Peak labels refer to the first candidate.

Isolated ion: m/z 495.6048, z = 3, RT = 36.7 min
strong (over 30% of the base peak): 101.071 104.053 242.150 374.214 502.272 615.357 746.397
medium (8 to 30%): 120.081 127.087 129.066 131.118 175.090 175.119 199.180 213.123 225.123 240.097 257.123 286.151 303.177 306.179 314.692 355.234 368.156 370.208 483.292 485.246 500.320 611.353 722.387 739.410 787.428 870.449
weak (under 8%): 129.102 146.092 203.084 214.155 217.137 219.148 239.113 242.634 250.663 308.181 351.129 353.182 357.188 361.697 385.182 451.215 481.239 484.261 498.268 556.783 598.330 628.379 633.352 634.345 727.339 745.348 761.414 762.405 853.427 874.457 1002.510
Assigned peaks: 175.119 y1 +R; 303.177 y2 +Q; 374.214 y3 +A; 502.272 y4 +Q; 615.357 y5 +L; 308.181 y5^2; 746.397 y6 +M; 874.457 y7 +Q; 1002.510 y8 +Q; 242.150 b2 +LQ; 355.234 b3 +I; 483.292 b4 +Q; 611.353 b5 +Q; 739.410 b6 +Q; 870.449 b7 +M; 286.151 y2-17; 357.188 y3-17; 484.261 y4-18; 485.246 y4-17; 598.330 y5-17; 225.123 b2-17; 722.387 b6-17; 853.427 b7-17; 214.155 a2; 257.123 internal-QQ; 370.208 internal-QIQ; 385.182 internal-QQQ; 498.268 internal-QIQQ; 101.071 imm(Q); 104.053 imm(M)
Proposed sequence: LQIQQQMLQAQR
Reliability: 99%
Modifications: none
Molecular formula: C62H109N21O19S
Calculated mass: 1483.7929 Da
From protein: Trinucleotide repeat-containing gene 6C protein (TNRC6C, Q9HCJ0)
Location: 1371-1382
Observed mass: 1483.793 Da
Order not shown by the fragments: L1-Q2

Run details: Taxonomy: Homo sapiens. Conditions of this sample: strain: HEK293T; medium: DMEM with 10% fetal calf serum and 2 mM glutamine; method: Q Exactive, HCD, label-free. Peptides were produced with trypsin as the protease. MS/MS fragmentation: HCD.